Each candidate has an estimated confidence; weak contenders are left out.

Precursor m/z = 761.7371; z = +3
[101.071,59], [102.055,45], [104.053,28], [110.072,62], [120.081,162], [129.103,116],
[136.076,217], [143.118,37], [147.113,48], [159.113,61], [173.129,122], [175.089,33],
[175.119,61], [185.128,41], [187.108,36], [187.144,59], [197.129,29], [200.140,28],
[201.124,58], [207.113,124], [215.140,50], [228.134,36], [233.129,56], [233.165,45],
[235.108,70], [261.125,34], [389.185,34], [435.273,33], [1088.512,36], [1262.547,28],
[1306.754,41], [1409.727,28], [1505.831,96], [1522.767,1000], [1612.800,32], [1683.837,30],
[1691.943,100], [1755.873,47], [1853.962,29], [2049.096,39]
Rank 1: YAEEVSVAQGELYAIR(+10)PLEK(+8) - doubtful, 25%
Observed mass: 2282.189 Da
Annotation:
101.071 immonium Q
102.055 immonium E
136.076 immonium Y
207.113 a2
235.108 b2
1306.754 y11
1505.831 y13
1691.943 y15
2049.096 y18

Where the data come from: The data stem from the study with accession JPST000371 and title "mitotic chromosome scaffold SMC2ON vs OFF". Organism of origin: Gallus gallus. The sample: material: mitotic chromosome scaffold; silac mix: SMC2 on versus SMC2 off. The proteins were cleaved with trypsin. Data were collected on LTQ Orbitrap Velos.